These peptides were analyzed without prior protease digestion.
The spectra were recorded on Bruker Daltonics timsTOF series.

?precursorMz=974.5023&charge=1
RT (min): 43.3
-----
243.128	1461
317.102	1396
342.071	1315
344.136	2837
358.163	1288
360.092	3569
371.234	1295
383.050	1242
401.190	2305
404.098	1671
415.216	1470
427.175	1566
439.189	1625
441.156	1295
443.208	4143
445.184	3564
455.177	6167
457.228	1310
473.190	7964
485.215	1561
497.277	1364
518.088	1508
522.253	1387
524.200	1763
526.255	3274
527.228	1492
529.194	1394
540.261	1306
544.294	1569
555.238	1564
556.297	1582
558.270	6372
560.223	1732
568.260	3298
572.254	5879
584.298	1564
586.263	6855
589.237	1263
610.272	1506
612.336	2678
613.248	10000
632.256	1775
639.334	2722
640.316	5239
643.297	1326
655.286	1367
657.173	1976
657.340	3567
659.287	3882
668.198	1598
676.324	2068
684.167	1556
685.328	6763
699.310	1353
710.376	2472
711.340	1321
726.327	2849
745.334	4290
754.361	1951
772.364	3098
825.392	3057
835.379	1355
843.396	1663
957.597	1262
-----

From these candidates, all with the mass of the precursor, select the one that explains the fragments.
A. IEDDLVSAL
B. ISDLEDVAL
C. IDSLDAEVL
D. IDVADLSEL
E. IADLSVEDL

A.

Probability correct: 98%
Assignments:
b4	473.190
b5	586.263
b6	685.328
a5	558.270
b4-18	455.177
DDLV internal	443.208
EDD internal	360.092
a6	657.340
a4	445.184
b5-18	568.260
b7	772.364
b8-18	825.392
DDL internal	344.136
b7-18	754.361
b8	843.396
DLVS internal	415.216
b2	243.128
y4-18	371.234
b3	358.163